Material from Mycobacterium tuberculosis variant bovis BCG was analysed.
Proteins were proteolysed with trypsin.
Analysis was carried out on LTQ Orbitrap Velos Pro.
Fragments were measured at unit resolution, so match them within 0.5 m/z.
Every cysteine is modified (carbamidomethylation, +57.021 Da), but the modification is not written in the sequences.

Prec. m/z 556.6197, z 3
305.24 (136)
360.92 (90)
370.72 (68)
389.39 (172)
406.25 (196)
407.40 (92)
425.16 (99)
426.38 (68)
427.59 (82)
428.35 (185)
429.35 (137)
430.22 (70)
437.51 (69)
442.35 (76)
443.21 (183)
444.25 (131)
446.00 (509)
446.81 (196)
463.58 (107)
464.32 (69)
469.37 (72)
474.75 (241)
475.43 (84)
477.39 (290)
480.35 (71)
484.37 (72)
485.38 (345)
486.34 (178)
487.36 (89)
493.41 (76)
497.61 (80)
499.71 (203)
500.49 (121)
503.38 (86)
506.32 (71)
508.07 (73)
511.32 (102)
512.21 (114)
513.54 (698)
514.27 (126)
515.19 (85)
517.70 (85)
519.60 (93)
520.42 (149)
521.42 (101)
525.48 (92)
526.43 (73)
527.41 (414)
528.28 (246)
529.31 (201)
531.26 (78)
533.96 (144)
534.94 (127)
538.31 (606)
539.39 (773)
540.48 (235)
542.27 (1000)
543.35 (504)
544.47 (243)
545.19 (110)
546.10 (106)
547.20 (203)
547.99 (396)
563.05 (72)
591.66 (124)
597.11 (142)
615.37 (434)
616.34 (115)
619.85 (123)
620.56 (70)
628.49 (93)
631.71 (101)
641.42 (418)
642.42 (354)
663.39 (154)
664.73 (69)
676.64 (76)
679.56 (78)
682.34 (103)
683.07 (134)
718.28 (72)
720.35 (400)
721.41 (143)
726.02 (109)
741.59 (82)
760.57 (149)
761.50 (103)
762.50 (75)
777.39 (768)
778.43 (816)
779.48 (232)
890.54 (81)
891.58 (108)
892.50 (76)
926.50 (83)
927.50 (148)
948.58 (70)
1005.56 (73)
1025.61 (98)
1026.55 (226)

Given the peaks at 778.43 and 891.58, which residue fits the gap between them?
The gap equals 113.15 and corresponds to leucine or isoleucine (L/I), which has a residue mass of 113.08.

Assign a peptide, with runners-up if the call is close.
MGIEAIYLGGWATSAK
Match confidence: confident

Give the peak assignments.
305.24 y3 | 360.92 y7^2 | 389.39 y8^2 | 406.25 y4 | 446.00 y9^2 | 474.75 b9^2 | 477.39 y5 | 503.38 b10^2 | 527.41 y10^2 | 615.37 b6 | 616.34 b6 isotope | 663.39 y6 | 682.34 b13^2 | 720.35 y7 | 721.41 y7 isotope | 726.02 b14^2 | 777.39 y8 | 778.43 b7 | 779.48 b7 isotope | 890.54 y9 | 891.58 b8 | 892.50 b8 isotope | 948.58 b9 | 1005.56 b10

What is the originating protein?
Putative isocitrate lyase subunit A (aceAa, O07718), residues 98 to 113.

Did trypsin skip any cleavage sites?
It has none.

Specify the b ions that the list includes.
b6, b7, b8, b9, b10, b13 and b14.

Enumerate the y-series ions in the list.
y3, y4, y5, y6, y7, y8, y9 and y10.